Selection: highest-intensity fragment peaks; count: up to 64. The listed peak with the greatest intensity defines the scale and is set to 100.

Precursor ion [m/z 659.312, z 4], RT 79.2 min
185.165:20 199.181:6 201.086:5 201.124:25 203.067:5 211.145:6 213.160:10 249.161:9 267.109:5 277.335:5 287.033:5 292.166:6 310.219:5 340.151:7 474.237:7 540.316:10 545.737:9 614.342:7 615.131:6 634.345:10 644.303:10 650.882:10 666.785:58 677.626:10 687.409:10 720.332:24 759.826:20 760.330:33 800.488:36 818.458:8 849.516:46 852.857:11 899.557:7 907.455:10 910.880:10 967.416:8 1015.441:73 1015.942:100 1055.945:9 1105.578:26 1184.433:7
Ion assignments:
m/z 545.74: y8++
m/z 666.79: y11++
m/z 759.83: y12++
m/z 852.86: y14++
m/z 1015.44: y17++
m/z 201.12: b2
m/z 760.33: y12++ 13C
m/z 1015.94: y17++ 13C
Rank 1: SLIYKPLDGEWGANPRDEEC(+57.02)ER 90%
PTMs: carbamidomethylation on C20; Formula: C113H172N32O39S; Matched intensity: 47%; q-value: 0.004; Protein match: PH-interacting protein (Phip, Q8VDD9); Position in protein: 1146-1167; Organism: Mus musculus; Measured neutral mass: 2633.219 Da

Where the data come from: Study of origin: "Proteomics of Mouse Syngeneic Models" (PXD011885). The sample originates from Mus musculus. Enzyme: trypsin. The peptide ions were fragmented by HCD; the mass spectrometer was Q Exactive.